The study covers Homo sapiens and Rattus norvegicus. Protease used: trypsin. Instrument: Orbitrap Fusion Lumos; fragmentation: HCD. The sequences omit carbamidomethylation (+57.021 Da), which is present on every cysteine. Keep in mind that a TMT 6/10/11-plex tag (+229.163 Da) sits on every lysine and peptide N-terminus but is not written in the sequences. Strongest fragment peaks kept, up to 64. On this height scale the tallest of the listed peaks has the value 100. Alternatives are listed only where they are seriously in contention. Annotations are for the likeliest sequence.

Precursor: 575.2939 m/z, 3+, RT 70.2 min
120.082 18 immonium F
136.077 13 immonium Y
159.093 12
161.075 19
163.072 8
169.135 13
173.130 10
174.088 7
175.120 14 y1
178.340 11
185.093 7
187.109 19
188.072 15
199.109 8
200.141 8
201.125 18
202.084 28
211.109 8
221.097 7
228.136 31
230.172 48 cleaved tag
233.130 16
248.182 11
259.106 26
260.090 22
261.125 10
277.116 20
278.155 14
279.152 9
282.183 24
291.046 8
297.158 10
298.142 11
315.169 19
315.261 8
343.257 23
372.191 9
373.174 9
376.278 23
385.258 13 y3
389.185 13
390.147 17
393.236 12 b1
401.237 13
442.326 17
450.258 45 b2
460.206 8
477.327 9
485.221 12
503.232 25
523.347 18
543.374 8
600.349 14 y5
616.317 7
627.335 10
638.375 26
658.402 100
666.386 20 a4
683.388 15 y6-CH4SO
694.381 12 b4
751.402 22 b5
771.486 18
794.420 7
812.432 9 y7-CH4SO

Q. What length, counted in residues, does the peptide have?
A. 13 residues long.

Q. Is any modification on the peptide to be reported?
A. Yes. Modification(s): oxidation on M8.

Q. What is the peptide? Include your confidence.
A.
1. YGPFGPEM(+15.99)TNPLR	almost certain, 99%

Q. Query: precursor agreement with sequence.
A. With a calculated m/z of 575.2940, the error comes to -0.2 ppm.

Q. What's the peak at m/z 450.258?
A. The peak at m/z 450.258 belongs to b2, i.e. the first 2 residues (YG), charge 1+.

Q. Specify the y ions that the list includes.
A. y1, y3 and y5.